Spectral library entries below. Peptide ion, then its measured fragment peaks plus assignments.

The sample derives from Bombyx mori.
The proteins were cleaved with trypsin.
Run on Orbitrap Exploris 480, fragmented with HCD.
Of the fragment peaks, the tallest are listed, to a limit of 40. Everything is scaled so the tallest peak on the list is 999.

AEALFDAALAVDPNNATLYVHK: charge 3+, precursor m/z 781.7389
173.092	462	a(2)
175.119	143	?
185.129	258	AL internal
187.071	96	DA internal
201.087	999	b(2)
209.104	88	?
211.144	75	?
212.104	98	PN internal
256.166	169	AAL internal
258.109	225	DAA internal
263.104	104	FD internal
266.161	101	y(2)-H2O
272.124	909	b(3)
284.171	226	y(2)
327.204	80	AALA internal
334.140	196	FDA internal
357.216	95	a(4)
371.193	181	DAAL internal
383.242	75	y(3)
385.209	85	b(4)
405.173	137	?
442.230	205	?
447.224	88	ALFD internal
518.262	130	?
546.301	151	y(4)
578.812	236	y(10)²⁺
589.301	147	?
659.389	87	y(5)
662.319	98	?
760.436	150	y(6)
789.374	74	b(8)
831.468	147	y(7)
945.518	101	y(8)
1059.557	98	y(9)
1139.595	72	y(10)-NH3
1156.612	637	y(10)
1271.642	320	y(11)
1354.720	79	?
1370.707	178	y(12)
1441.751	166	y(13)
Conf.: almost certain, 99%

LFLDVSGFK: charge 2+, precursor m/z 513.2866
110.071	41	?
120.081	999	Imm-F
129.102	98	y(1)-H2O
130.086	56	y(1)-NH3
136.076	180	?
147.113	117	y(1)
151.050	114	?
159.092	36	?
172.072	44	?
175.119	62	?
191.118	61	?
201.123	37	LD-CO internal
219.113	52	?
219.150	88	?
229.118	31	LD internal
233.131	35	?
233.165	526	a(2)
236.140	28	?
247.144	50	?
261.124	35	?
261.160	143	b(2)
264.134	100	?
267.148	34	?
272.171	29	?
285.159	28	?
294.182	65	y(2)
321.156	113	?
351.204	96	y(3)
376.187	33	FLD internal
438.235	165	y(4)
498.341	31	?
537.304	149	y(5)
611.427	44	?
652.331	181	y(6)
707.380	45	?
740.468	60	?
765.415	341	y(7)
778.416	35	?
809.458	34	?
912.482	134	y(8)
Conf.: almost certain, 99%